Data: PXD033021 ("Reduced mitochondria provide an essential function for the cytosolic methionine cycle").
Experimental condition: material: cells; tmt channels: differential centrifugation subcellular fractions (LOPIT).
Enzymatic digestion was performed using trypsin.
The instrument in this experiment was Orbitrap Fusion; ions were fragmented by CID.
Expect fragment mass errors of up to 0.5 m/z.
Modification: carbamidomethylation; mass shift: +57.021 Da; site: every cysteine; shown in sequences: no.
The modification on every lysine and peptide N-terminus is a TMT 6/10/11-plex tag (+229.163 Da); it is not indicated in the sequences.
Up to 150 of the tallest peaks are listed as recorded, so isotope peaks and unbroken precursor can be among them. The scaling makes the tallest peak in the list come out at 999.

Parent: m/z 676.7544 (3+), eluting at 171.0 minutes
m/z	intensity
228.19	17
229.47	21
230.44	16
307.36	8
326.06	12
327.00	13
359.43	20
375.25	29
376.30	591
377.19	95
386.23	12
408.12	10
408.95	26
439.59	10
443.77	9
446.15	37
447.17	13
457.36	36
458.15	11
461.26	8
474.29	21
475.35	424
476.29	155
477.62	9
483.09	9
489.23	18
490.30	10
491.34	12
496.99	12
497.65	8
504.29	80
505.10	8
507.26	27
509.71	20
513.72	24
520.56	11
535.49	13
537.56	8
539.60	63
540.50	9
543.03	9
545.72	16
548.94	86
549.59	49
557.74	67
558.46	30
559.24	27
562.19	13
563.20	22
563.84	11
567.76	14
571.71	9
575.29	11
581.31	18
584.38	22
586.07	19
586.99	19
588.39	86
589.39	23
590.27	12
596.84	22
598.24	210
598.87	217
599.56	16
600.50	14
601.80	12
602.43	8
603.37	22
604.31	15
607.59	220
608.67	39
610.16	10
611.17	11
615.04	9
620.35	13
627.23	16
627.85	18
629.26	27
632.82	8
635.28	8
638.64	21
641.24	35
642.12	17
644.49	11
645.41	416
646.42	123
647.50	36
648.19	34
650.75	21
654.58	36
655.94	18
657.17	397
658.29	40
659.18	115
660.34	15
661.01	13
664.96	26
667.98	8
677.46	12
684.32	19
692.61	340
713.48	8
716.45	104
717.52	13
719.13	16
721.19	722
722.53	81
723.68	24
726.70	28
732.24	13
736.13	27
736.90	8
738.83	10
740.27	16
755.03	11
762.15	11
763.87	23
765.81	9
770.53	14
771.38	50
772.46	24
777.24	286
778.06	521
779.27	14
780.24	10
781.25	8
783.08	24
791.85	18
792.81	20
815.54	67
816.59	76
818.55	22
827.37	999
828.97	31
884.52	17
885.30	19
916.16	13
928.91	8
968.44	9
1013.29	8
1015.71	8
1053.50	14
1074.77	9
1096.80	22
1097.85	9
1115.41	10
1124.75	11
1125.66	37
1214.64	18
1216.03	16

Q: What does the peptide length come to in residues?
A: Residue count: 16.

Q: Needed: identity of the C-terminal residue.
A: Lysine [K].

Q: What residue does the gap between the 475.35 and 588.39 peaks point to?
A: Between the peaks lies a gap of 113.04, matching leucine or isoleucine (L/I), for which the residue mass is 113.08.

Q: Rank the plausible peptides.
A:
- TNGVGLLETVVAGLVK (almost certain)

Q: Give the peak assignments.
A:
b15++: 827.37
b13++: 721.19
y1+: 376.30
y2+: 475.35
y4+: 645.41
b11++: 657.17
b12++: 692.61
b14++: 777.24
b10++: 607.59
b10-H2O++: 598.24
y2+ isotope: 476.29
y4+ isotope: 646.42
y5+: 716.45
y1+ isotope: 377.19
b9-H2O++: 548.94
y3+: 588.39
y6+: 815.54
b6+: 771.38
y2-H2O+: 457.36
b8++: 507.26
b6+ isotope: 772.46
y13++: 763.87
y3+ isotope: 589.39
b4-NH3+: 584.38
a3+: 474.29
y5+ isotope: 717.52

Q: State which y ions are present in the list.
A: y1, y2, y3, y4, y5, y6 and y13.

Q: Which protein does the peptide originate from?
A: Malate dehydrogenase (PAPYR_213, A0ABQ8UWY7), residues 1044 to 1059.

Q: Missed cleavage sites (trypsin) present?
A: No, none.